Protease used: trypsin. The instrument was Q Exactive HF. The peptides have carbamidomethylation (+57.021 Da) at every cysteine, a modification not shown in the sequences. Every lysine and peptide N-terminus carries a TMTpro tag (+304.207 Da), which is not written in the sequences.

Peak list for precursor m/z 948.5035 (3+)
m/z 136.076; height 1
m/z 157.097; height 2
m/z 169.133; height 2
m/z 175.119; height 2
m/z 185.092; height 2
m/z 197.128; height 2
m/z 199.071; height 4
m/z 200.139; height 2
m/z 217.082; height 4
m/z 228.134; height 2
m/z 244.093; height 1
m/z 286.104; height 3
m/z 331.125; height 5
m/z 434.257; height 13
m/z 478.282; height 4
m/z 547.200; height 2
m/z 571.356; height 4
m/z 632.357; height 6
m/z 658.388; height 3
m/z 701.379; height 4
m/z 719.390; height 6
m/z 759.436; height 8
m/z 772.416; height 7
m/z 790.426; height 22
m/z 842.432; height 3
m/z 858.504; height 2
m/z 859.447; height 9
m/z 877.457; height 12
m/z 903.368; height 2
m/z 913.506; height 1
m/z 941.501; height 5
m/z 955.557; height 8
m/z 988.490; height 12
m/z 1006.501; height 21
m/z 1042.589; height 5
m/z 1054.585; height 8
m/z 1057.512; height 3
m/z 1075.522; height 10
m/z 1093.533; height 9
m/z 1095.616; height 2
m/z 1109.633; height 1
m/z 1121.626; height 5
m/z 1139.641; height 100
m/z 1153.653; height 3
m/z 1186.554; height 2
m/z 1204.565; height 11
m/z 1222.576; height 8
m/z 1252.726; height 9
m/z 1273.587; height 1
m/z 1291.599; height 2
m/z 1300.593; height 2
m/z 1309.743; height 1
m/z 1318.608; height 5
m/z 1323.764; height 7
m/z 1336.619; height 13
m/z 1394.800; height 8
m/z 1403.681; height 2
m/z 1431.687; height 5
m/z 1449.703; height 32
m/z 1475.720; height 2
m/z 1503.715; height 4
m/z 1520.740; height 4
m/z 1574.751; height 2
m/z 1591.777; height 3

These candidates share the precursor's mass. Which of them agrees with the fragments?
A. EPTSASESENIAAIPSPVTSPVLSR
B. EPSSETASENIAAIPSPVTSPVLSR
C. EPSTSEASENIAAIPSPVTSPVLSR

A; EPTSASESENIAAIPSPVTSPVLSR. Matched b and y ions stand at 24 for A, 20 for B and 21 for C.

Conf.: 99%
Fragment matches:
- int(PS-CO), 157.10
- int(PV-CO), 169.13
- y1, 175.12
- int(PS), 185.09
- int(PV), 197.13
- int(SE-H2O), 199.07
- int(NI-CO), 200.14
- int(SE), 217.08
- int(NI), 228.13
- int(EN), 244.09
- int(SEN), 331.13
- b1, 434.26
- y9(2+), 478.28
- y5, 571.36
- b3, 632.36
- y6, 658.39
- b4-H2O, 701.38
- b4, 719.39
- y7, 759.44
- b5-H2O, 772.42
- b5, 790.43
- y8, 858.50
- b6-H2O, 859.45
- b6, 877.46
- y9, 955.56
- b7-H2O, 988.49
- b7, 1006.50
- y10, 1042.59
- b8-H2O, 1075.52
- b8, 1093.53
- y11-H2O, 1121.63
- y11, 1139.64
- b9-H2O, 1204.57
- b9, 1222.58
- y12, 1252.73
- b10-H2O, 1318.61
- y13, 1323.76
- b10, 1336.62
- y14, 1394.80
- b11-H2O, 1431.69
- b11, 1449.70
- b12-NH3, 1503.72
- b12, 1520.74
- b13-NH3, 1574.75
- b13, 1591.78